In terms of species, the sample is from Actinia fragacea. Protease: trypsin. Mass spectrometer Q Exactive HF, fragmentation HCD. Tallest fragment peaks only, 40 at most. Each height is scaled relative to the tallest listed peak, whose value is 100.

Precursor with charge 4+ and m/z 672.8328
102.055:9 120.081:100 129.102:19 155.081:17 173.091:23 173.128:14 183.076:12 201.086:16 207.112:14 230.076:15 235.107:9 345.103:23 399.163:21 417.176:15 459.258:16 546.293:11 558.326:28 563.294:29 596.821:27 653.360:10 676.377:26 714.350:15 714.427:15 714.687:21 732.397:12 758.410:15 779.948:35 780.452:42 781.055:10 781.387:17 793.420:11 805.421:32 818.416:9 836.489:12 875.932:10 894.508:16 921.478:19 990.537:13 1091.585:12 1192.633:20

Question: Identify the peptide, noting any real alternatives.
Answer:
1) EAFSLFDKDGDGTITTK[Carbamidomethyl]ELGTVMR: 90%

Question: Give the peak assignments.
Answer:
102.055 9 a1
120.081 100 imm(F)
129.102 19 unknown
155.081 17 unknown
173.091 23 a2
173.128 14 unknown
183.076 12 b2-H2O
201.086 16 b2
207.112 14 int(FS-CO)
230.076 15 int(GDG)
235.107 9 int(FS)
345.103 23 int(DGDG)
399.163 21 unknown
417.176 15 b4-H2O
459.258 16 unknown
546.293 11 y9^2
558.326 28 unknown
563.294 29 y5
596.821 27 y10^2
653.360 10 y11^2
676.377 26 y6
714.350 15 y19^3
714.427 15 unknown
714.687 21 y19^3 M+1
732.397 12 y13^2
758.410 15 unknown
779.948 35 unknown
780.452 42 unknown
781.055 10 y21^3
781.387 17 y14-NH3^2
793.420 11 unknown
805.421 32 y7
818.416 9 y15^2
836.489 12 unknown
875.932 10 y16^2
894.508 16 unknown
921.478 19 unknown
990.537 13 y8
1091.585 12 y9
1192.633 20 y10